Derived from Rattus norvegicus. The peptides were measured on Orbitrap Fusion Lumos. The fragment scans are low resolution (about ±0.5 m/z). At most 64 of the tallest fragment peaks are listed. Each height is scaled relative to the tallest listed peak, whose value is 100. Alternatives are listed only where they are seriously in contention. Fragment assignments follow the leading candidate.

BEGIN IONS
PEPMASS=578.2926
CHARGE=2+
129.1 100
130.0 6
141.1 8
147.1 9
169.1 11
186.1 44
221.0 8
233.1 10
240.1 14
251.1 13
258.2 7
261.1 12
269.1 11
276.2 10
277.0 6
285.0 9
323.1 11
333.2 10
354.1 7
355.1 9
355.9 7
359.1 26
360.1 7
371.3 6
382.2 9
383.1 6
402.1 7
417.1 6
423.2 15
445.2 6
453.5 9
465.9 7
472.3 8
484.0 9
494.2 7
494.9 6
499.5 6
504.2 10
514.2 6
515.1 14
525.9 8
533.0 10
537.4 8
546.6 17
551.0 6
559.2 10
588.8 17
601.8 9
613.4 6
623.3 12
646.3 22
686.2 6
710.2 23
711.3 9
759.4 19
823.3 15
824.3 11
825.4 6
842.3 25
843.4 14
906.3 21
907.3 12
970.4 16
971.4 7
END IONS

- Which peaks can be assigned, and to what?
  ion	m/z
y1	147.1
y2	276.2
y3	423.2
y5	623.3
y6	710.2
y7	823.3
y8	970.4
b2	186.1
b3	333.2
y1-H2O	129.1
b2-NH3	169.1
y6 isotope	711.3
y8 isotope	971.4

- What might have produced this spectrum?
  GKM[Oxidation]LSSIM[Oxidation]EK, very high, 99%

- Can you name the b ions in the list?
  b2 and b3.

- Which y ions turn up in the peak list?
  y1, y2, y3, y5, y6, y7 and y8.